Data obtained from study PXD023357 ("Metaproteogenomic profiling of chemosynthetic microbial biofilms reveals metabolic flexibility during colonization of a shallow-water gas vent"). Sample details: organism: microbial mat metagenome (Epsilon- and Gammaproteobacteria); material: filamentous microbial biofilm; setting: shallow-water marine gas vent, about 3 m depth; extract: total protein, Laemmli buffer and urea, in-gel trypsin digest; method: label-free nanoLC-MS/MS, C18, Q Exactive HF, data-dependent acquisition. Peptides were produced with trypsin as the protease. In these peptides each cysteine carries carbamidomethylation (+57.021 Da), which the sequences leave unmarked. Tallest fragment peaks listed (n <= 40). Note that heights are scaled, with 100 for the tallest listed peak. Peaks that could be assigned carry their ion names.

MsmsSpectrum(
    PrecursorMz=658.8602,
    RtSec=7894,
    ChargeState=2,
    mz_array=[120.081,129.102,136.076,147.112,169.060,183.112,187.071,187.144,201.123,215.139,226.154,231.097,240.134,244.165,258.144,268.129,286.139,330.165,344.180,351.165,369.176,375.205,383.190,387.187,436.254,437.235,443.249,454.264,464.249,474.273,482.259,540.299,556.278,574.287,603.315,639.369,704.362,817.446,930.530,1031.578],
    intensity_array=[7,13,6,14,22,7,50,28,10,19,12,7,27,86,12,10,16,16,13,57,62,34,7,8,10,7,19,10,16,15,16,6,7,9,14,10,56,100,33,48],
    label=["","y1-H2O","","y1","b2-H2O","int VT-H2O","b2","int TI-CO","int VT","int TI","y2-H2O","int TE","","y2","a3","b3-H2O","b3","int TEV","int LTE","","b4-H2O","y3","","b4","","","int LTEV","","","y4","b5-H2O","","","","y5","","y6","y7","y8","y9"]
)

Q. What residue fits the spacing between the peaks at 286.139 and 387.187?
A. Observed 101.048, residue mass 101.048, matched to threonine (T).

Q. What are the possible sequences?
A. EGVTILTEVMPK (0.99)

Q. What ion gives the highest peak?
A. At m/z 817.446: y7, corresponding to the last 7 residues (LTEVMPK), charge 1+.

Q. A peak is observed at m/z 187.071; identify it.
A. Ion b2 is the peak at m/z 187.071: the first 2 residues (EG), charge 1+.

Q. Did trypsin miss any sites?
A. No missed sites.

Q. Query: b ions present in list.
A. b2, b3 and b4.